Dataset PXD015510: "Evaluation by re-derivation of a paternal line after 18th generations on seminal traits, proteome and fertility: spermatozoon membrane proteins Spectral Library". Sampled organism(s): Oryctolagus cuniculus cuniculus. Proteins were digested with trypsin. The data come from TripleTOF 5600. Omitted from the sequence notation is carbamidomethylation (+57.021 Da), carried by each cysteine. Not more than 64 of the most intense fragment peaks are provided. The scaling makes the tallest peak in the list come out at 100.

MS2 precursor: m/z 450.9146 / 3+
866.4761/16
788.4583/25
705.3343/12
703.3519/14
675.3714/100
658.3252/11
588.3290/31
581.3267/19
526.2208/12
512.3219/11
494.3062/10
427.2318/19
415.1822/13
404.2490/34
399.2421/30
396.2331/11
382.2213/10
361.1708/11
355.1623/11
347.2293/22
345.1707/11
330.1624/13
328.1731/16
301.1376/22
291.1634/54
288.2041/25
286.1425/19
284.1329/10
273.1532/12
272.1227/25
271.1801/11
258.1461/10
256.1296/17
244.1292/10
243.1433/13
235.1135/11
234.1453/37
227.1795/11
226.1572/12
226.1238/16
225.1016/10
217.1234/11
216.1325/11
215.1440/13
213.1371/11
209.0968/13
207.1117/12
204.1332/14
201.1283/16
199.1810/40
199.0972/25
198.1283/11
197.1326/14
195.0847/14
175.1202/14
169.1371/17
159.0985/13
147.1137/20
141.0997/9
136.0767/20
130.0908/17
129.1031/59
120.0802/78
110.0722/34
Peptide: LENKGDLSFLSK
Probability correct: 0.99
PTMs: none | Bond coverage: 6 of 11 | Source protein: Outer dynein arm-docking complex subunit 4 (ODAD4, G1T512) | Taxon: Oryctolagus cuniculus | Observed mass: 1349.722 Da
Labelled peaks: 120.08 imm F, 129.10 y1-H2O, 291.16 y5++, 234.15 y2, 347.23 y3, 147.11 y1, 581.33 y5, 286.14 int GDL, 866.48 y8, 243.14 b4++, 216.13 y2-H2O, 494.31 y4